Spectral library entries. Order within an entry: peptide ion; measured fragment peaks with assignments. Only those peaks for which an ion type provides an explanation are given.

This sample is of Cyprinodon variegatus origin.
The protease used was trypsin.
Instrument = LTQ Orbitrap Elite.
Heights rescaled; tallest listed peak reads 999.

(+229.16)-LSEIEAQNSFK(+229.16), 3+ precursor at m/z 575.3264
101.071[109] = imm(Q)
102.055[114] = imm(E)
120.081[99] = imm(F)
230.170[672] = tag ion
315.259[165] = a1+
343.254[263] = b1+
376.276[568] = y1+
430.287[135] = b2+
523.347[196] = y2+
531.334[182] = a3+
559.329[999] = b3+
592.369[81] = y3-H2O+
610.376[233] = y3+
644.417[136] = a4+
672.413[457] = b4+
707.396[48] = y4-NH3+
724.422[114] = y4+
773.458[133] = a5+
801.454[527] = b5+
835.451[76] = y5-NH3+
872.496[68] = b6+
Match probability: 99%

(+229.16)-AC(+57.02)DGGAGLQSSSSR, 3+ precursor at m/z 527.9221
101.071[176] = imm(Q)
158.093[352] = y1-NH3+
175.119[533] = y1+
230.171[999] = tag ion
317.148[129] = y6-H2O++
349.185[116] = y3+
523.247[258] = y5+
576.266[289] = b3+
633.289[232] = b4+
651.304[538] = y6+
662.313[145] = a5+
690.309[512] = b5+
733.350[233] = a6+
761.345[182] = b6+
790.374[103] = a7+
818.366[524] = b7+
Match probability: 99%

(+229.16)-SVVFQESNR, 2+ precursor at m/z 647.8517
101.071[117] = imm(Q)
102.055[57] = imm(E)
112.087[144] = imm(R-NH3)
120.081[434] = imm(F)
158.092[138] = y1-NH3+
175.119[470] = y1+
230.170[999] = tag ion
272.135[171] = y2-NH3+
289.162[68] = y2+
289.208[197] = a1+
317.202[556] = b1+
359.167[94] = y3-NH3+
376.194[302] = y3+
388.276[205] = a2+
398.260[78] = b2-H2O+
405.176[100] = int(FQE)
416.271[554] = b2+
487.345[144] = a3+
515.339[917] = b3+
633.294[79] = y5+
634.413[88] = a4+
662.408[554] = b4+
762.468[65] = a5+
780.362[366] = y6+
790.466[248] = b5+
879.433[243] = y7+
891.508[63] = a6+
919.505[115] = b6+
978.495[192] = y8+
1294.694[912] = precursor+
Match probability: 99%

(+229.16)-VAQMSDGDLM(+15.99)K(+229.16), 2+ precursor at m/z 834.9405
230.170[999] = tag ion
301.244[462] = a1+
329.239[365] = b1+
372.281[65] = a2+
376.276[220] = y1+
400.276[285] = b2+
459.313[158] = y2-CH4SO+
500.339[87] = a3+
528.334[334] = b3+
572.396[198] = y3-CH4SO+
631.379[57] = a4+
636.395[32] = y3+
659.373[72] = b4+
744.445[207] = y5-CH4SO+
746.404[41] = b5+
861.432[237] = b6+
946.499[60] = y7-CH4SO+
1005.482[39] = a8+
1033.481[355] = b8+
1118.564[77] = a9+
1146.561[60] = b9+
1276.642[77] = y10-CH4SO+
Match probability: 99%

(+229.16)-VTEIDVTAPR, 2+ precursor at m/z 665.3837
158.092[93] = y1-NH3+
175.119[189] = y1+
230.170[999] = tag ion
255.145[561] = y2-NH3+
272.172[184] = y2+
301.244[271] = a1+
326.183[109] = y3-NH3+
329.238[185] = b1+
343.209[83] = y3+
430.287[112] = b2+
444.256[68] = y4+
459.207[59] = int(TEID)
531.333[45] = a3+
543.324[545] = y5+
559.329[309] = b3+
658.348[69] = y6+
672.411[84] = b4+
771.433[114] = y7+
787.440[885] = b5+
886.503[92] = b6+
900.476[50] = y8+
969.542[54] = b7-H2O+
1001.526[245] = y9+
1329.757[375] = precursor+
Match probability: 99%